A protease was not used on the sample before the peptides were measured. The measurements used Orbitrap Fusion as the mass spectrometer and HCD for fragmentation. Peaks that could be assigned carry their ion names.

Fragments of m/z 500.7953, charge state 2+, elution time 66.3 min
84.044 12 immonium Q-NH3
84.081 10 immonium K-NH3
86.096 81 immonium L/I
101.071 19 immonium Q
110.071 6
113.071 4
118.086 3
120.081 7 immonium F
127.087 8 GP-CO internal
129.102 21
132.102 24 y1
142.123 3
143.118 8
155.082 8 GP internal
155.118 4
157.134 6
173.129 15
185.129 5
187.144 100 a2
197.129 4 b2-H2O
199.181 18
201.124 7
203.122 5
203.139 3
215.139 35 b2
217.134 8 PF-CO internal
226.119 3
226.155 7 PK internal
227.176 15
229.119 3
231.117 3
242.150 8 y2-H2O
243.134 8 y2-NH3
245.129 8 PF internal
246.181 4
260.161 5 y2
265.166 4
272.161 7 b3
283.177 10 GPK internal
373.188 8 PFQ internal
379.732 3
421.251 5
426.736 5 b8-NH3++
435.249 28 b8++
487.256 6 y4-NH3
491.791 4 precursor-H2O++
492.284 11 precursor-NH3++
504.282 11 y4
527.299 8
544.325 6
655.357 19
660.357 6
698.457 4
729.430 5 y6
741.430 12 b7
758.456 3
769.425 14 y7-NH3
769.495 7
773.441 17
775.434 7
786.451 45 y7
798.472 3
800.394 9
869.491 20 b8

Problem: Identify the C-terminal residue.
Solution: Leucine or isoleucine [L/I].

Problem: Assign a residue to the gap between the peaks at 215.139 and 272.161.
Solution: The step is 57.022; glycine (G) has residue mass 57.021 and matches it.

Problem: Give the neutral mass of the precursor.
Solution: It comes to 999.576 Da, via (m/z − 1.00728) × 2.

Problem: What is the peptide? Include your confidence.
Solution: TLGPKPFQL
Estimated probability: 0.99

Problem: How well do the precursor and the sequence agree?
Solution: The deviation from the calculated m/z of 500.7949 is +0.7 ppm.

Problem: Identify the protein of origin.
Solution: Histone-lysine N-methyltransferase 2C (KMT2C, Q8NEZ4), residues 3941 to 3949.

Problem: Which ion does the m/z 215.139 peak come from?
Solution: m/z 215.139 corresponds to b2, i.e. the first 2 residues (TL), charge 1+.